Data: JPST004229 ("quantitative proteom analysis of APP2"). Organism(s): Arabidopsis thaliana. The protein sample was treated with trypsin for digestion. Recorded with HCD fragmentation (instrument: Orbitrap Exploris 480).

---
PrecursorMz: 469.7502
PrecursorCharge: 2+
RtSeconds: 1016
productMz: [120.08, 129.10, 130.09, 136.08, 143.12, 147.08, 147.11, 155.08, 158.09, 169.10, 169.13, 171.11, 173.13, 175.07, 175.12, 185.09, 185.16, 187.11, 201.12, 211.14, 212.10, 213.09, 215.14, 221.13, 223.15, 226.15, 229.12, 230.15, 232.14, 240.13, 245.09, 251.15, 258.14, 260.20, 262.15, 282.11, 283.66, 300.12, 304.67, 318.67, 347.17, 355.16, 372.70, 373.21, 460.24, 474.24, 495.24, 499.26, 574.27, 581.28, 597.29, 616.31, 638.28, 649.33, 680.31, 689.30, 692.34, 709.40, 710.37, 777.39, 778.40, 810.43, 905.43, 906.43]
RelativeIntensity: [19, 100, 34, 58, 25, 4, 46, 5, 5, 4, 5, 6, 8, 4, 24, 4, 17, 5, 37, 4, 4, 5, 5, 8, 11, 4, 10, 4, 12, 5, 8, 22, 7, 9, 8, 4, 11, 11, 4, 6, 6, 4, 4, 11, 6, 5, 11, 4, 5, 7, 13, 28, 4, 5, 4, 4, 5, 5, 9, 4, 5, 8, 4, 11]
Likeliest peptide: DIIHSPEK
Probability: 0.98
Modified residues: none | Formula: C41H67N11O14 | Calculated monoisotopic mass: 937.4869 Da | Mass error: -1.1 ppm | Intensity explained: 34%
Fragment annotation:
y1: 147.11
y3: 373.21
y4: 460.24
b2: 229.12
b4++: 240.13
y1-H2O: 129.10
y1-NH3: 130.09
y2-H2O: 258.14
a2: 201.12